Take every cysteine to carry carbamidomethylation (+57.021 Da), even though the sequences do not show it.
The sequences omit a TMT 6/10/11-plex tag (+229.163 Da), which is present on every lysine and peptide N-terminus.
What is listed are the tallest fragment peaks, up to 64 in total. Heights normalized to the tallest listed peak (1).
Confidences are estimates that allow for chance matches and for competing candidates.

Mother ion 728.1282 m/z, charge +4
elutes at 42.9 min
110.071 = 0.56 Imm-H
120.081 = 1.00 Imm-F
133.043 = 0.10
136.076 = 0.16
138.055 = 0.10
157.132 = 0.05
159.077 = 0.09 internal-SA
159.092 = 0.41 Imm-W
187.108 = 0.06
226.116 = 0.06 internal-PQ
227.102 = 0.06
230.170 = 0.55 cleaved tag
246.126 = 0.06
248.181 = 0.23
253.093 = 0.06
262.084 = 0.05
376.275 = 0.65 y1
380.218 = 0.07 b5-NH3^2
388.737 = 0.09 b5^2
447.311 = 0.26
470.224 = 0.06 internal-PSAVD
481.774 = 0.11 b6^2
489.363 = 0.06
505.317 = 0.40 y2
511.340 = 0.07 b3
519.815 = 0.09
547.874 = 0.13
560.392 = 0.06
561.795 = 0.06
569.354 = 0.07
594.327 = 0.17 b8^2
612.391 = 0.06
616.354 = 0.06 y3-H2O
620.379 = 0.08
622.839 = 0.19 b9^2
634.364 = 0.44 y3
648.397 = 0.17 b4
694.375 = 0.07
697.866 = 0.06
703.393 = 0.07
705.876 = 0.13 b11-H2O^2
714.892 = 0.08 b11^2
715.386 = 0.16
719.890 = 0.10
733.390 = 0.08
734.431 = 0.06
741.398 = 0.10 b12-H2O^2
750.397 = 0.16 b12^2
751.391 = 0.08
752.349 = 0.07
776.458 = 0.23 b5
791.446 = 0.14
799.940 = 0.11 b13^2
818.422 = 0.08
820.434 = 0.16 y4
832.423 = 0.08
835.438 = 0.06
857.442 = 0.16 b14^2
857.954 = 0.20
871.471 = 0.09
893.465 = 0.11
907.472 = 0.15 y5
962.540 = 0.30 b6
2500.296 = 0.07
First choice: PIAHQWPQGPSAVDAAFSWEEK [0.99]
Formula: C129[13C]8H199N31[15N]2O37
Calculated monoisotopic mass: 2908.4914 Da
Share of listed intensity explained: 67%
Cleavages seen: 15 of 21
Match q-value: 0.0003
Measured neutral mass: 2908.484 Da

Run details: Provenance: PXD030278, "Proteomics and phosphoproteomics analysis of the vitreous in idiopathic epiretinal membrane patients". Material from Homo sapiens was analysed. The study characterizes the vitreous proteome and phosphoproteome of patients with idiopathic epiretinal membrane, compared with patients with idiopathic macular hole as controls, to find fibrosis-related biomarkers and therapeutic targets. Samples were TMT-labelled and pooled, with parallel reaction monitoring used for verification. The sample: material: vitreous humor. Proteins were cut into peptides with trypsin. Measured on Orbitrap Exploris 480 (HCD).